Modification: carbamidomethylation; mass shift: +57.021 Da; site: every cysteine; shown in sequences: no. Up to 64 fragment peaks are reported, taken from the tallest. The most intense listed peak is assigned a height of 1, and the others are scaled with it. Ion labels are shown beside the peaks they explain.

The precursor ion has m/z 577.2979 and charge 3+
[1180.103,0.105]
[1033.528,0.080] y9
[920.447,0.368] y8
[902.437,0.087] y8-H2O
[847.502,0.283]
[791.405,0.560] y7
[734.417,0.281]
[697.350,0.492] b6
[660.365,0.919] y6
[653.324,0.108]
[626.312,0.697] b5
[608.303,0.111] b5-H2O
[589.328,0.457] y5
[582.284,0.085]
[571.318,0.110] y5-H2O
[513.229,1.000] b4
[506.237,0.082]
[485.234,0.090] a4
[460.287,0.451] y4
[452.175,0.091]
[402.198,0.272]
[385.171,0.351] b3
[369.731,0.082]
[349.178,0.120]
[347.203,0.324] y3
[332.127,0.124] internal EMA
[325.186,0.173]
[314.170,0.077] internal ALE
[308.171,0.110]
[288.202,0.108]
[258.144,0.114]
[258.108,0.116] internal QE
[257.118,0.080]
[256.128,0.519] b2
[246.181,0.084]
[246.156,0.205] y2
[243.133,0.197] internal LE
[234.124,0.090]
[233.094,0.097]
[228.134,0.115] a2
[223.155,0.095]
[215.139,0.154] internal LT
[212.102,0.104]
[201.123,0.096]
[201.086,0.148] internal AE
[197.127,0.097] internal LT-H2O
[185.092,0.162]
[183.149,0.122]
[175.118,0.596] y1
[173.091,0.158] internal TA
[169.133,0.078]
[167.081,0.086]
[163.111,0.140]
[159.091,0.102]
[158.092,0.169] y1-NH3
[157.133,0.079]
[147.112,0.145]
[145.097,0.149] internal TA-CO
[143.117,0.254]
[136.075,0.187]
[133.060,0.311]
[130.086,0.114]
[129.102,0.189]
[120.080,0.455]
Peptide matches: {"[Delta:H(2)C(2)]-TQEQLALEMAELTAR": 0.90}
Mods: an acetaldehyde adduct on the N-terminus; Backbone bonds with an ion: 13 of 14

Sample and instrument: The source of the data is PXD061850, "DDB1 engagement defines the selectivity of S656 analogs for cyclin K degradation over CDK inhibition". The sample was prepared from Homo sapiens. Experimental condition: strain: OCI-AML5; material: cells. Peptides were produced with trypsin as the protease. Acquisition details: instrument Q Exactive HF, fragmentation HCD.